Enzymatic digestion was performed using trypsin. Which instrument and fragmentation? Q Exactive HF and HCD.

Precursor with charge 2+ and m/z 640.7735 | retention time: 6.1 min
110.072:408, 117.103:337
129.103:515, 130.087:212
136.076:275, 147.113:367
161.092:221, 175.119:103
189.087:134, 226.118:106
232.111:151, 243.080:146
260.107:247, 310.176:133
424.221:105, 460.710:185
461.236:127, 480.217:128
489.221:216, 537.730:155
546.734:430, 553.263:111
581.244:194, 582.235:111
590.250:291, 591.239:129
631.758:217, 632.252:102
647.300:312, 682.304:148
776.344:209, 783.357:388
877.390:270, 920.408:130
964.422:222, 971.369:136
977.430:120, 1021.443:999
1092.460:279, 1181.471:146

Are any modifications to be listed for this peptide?
Yes, it has carbamidomethylation on C2.

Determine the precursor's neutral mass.
Result 1279.532 Da; calc: (m/z − 1.00728) × 2.

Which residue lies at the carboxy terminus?
K, lysine.

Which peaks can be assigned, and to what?
147.113 y1 +K, 461.236 y4 +NAE, 647.300 y6 +GE, 776.344 y7 +E, 877.390 y8 +T, 964.422 y9 +S, 1021.443 y10 +G, 1181.471 y11 +C[+57.0215], 591.239 y11^2+, 260.107 b2 +VC[+57.0215], 129.103 y1-18, 130.087 y1-17, 582.235 y11-18^2+, 232.111 a2, 161.092 internal ST-28, 189.087 internal ST

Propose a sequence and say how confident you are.
VC[+57.0215]GSTEGENAEK
Est. probability: 99%

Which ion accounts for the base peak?
The m/z 1021.443 peak is y10, meaning the last 10 residues (GSTEGENAEK), charge 1+.

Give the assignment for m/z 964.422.
m/z 964.422, ion y9, the last 9 residues (STEGENAEK), charge 1+.

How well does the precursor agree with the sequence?
By calculation the m/z is 640.7748, which means an error of -2.0 ppm.